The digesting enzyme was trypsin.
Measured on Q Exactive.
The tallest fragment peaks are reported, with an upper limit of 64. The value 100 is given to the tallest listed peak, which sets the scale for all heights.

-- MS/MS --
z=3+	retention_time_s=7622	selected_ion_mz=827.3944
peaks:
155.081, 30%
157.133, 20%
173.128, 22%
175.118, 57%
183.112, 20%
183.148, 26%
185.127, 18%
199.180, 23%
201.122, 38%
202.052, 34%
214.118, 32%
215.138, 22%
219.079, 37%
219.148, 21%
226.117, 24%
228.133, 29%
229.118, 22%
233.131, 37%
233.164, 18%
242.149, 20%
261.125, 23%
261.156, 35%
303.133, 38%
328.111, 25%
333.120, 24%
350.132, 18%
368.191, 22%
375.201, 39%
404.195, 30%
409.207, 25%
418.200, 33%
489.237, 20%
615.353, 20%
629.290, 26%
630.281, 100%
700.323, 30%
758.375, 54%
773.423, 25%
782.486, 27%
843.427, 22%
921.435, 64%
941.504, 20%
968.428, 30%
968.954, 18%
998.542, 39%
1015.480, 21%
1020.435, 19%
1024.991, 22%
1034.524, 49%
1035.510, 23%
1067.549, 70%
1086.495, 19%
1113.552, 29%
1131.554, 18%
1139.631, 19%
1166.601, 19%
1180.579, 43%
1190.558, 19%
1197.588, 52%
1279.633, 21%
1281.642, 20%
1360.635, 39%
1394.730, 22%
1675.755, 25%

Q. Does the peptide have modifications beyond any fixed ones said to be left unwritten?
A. Yes - oxidation on M2.

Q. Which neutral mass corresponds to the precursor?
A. A neutral mass of 2479.161 Da follows from (m/z − 1.00728) × 3.

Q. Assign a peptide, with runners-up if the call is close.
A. AM(+15.99)GGVLFIDEAYYLYKPDNER
Estimated confidence: 99%

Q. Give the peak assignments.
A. 155.081 [b2-CH4SO], 175.118 [y1], 214.118 [GGV internal], 219.079 [b2], 333.120 [b4], 368.191 [b5-CH4SO], 418.200 [y3], 630.281 [y5], 758.375 [y6], 921.435 [y7], 1024.991 [y16^2+], 1034.524 [y8], 1131.554 [y19^2+], 1197.588 [y9], 1360.635 [y10], 1675.755 [y13]